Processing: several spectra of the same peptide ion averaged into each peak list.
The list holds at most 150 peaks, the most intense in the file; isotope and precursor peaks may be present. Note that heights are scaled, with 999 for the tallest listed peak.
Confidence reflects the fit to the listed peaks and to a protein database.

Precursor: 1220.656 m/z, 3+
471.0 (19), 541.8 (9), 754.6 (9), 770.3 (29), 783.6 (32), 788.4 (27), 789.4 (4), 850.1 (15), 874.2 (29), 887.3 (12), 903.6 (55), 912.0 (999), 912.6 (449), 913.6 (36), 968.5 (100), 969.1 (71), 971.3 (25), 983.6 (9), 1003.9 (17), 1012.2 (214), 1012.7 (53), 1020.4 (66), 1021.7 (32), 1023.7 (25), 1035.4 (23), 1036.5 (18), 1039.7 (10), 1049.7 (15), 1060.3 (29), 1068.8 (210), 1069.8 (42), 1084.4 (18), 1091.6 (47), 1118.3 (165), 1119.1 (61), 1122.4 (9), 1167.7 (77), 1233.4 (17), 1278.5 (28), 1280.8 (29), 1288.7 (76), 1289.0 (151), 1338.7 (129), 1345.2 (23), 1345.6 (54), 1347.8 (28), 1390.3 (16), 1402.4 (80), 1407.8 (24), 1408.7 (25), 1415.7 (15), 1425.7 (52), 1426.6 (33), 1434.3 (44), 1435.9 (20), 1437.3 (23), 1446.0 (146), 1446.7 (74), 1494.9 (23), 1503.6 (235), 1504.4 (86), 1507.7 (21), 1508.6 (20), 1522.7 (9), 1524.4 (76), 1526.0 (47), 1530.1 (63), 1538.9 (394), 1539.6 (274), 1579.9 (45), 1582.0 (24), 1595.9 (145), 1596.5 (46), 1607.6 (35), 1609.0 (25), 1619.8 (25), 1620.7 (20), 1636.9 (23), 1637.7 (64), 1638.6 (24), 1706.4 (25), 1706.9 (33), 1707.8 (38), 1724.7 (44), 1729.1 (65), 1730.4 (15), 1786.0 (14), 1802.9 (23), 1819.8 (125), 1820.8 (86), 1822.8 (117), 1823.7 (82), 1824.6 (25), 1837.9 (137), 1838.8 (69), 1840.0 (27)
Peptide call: LDELLADSNIELVVISLPPNVHYEVVSQALNAGK
How sure: 99%
Molecular formula: C164H267N41O53; Backbone bonds with an ion: 16 of 33; Species: Schizosaccharomyces pombe; Order not fixed by the main ion series: L1-L5, E11-L12, P18-H22, Y23-V26, S27-A29, L30-A32, G33-K34
Peak annotations: 912.0 = y(17)++ | 1538.9 = y(29)++ | 1503.6 = y(28)++ | 1012.2 = y(19)++ | 1068.8 = y(20)++ | 1118.3 = y(21)++ | 1289.0 = y(24)++ | 1446.0 = y(27)++ | 1837.9 = b(17) | 1819.8 = b(17)-H2O | 1822.8 = y(17) | 1820.8 = b(17)-H2O M+1 | 1823.7 = y(17) M+1 | 1402.4 = y(26)++ | 1167.7 = y(22)++ | 1838.8 = b(17) M+1 | 1729.1 = b(32)++ | 1637.7 = b(15) | 1425.7 = b(13) | 1579.9 = b(29)++ | 1724.7 = b(16) | 1426.6 = b(13) M+1 | 1706.9 = b(16)-H2O | 1278.5 = y(12) | 788.4 = y(8) | 1619.8 = b(15)-H2O | 971.3 = b(9) | 1408.7 = b(13)-NH3 | 1638.6 = b(15) M+1 | 1345.2 = y(25)++ | 1507.7 = b(14)-NH3 | 1620.7 = b(15)-H2O M+1 | 1508.6 = b(14)-NH3 M+1 | 789.4 = y(8) M+1

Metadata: This one is from Schizosaccharomyces pombe. Precursors were fragmented using CID. Expect fragment mass errors of up to 0.5 m/z.